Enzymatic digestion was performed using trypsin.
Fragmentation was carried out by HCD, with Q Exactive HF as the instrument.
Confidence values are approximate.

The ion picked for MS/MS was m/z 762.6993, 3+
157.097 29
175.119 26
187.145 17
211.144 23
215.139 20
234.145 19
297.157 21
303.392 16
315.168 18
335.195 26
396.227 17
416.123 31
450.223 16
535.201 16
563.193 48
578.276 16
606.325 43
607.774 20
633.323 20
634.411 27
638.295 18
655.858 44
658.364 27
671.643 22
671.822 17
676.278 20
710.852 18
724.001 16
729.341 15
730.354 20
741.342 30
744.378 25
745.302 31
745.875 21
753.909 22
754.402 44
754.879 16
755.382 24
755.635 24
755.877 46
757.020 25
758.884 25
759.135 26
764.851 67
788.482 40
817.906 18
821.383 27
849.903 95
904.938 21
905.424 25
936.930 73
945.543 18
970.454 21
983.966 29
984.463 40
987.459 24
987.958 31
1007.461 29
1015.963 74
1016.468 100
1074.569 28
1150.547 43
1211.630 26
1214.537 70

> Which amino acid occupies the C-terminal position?
Lysine, i.e. K.

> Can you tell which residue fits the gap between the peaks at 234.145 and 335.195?
Subtraction gives 101.050, which matches the residue mass of threonine (T) (101.048).

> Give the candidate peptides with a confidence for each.
#1 VGVGTC[Propionamide]GIADKPM[Oxidation]TQYQDTSK (99%)

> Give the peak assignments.
157.097 b2
234.145 y2
315.168 internal ADK
335.195 y3
396.227 b5-H2O
450.223 y4
578.276 y5
607.774 y10++
671.822 y11++
729.341 y12++
741.342 y6
757.020 prec-NH3+++
764.851 y13++
817.906 y15-CH4SO++
821.383 y14++
849.903 y15++
936.930 y16++
970.454 y8
983.966 y18-CH4SO++
984.463 y18-CH4SO++ isotope
987.459 y17++
987.958 y17++ isotope
1007.461 y18-NH3++
1015.963 y18++
1016.468 y18++ isotope
1150.547 y10-CH4SO
1214.537 y10

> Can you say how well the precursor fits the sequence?
The deviation from the calculated m/z of 762.6962 is +4.1 ppm.

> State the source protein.
Survival of motor neuron-related-splicing factor 30 (SMNDC1, O75940), residues 209 to 229.